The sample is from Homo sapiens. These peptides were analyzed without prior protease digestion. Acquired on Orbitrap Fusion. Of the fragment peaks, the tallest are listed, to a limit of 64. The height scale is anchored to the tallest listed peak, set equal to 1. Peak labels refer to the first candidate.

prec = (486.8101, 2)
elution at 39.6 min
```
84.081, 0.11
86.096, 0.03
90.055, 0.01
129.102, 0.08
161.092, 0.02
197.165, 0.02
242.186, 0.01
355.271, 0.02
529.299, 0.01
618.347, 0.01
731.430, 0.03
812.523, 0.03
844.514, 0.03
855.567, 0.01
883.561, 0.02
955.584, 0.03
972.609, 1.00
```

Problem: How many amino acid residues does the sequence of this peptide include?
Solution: It has 9 residues.

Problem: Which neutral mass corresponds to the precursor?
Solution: 971.606 Da [(m/z − 1.00728) × 2].

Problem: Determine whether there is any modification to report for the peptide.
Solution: Nope.

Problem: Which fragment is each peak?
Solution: 90.06 y1 +A; 161.09 y2 +A; 618.35 y6; 731.43 y7 +I; 844.51 y8 +L; 242.19 b2 +KL; 355.27 b3 +I; 812.52 b7; 883.56 b8 +A; 855.57 a8; 972.61 prec; 84.08 immonium K-NH3; 86.10 immonium L/I

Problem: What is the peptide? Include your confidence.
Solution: KLIKSLEAA
Conf.: very likely, 95%
Could also be: none found

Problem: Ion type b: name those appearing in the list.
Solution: b2, b3, b7 and b8.

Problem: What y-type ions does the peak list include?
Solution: y1, y2, y6, y7 and y8.

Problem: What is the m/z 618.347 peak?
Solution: Peak m/z 618.347 -> y6: the last 6 residues (KSLEAA), charge 1+.

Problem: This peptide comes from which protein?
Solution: Eukaryotic peptide chain release factor subunit 1 (ETF1, P62495), residues 19 to 27.